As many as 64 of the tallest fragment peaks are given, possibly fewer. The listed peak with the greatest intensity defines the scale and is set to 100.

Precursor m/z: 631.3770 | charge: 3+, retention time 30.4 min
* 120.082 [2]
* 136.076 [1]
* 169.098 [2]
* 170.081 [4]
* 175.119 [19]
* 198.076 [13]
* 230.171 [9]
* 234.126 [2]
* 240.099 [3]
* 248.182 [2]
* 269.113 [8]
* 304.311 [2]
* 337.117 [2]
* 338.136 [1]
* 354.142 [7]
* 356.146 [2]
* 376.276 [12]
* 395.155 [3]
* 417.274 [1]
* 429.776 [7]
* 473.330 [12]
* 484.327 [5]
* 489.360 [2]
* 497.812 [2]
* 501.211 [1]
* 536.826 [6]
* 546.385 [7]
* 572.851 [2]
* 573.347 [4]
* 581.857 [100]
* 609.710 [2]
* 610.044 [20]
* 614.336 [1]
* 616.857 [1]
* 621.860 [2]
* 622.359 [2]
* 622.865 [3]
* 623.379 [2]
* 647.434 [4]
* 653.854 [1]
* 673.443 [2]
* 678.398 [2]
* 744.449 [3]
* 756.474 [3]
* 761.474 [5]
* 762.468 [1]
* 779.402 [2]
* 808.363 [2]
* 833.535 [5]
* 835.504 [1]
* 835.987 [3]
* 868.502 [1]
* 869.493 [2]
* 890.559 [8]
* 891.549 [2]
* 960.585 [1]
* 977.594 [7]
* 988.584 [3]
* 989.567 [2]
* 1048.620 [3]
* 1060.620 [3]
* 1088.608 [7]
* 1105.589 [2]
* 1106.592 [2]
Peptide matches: {"[TMT6plex]-VK[TMT6plex]GDVDM[Oxidation]SLPK[TMT6plex]": "85%", "[TMT6plex]-VK[TMT6plex]GDM[Oxidation]DVSLPK[TMT6plex]": "5%"}
Molecular formula: C75[13C]12H149N16[15N]3O24S; Bond coverage: 6 of 10; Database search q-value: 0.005
Peak annotations under the best match: 376.276 y1; 473.330 y2; 673.443 y4; 429.776 b4++; 536.826 b6++; 653.854 b8++; 610.044 parent-CH4SO+++; 230.171 intact tag

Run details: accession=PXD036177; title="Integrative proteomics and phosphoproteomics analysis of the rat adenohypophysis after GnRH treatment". The sample material stems from Rattus norvegicus. Adenohypophysis lysed in 8 M urea, reduced, alkylated, trypsin digested, TMT labelled, high-pH reverse-phase fractionated, IMAC phosphopeptide enrichment; EASY-nLC 1200 nanoLC coupled to Q Exactive HF-X, DDA, MaxQuant. The sample: material: adenohypophysis; multiplexed conditions: negative control and GnRH (gonadorelin) treated. For digestion, trypsin was used. MS/MS fragmentation: HCD.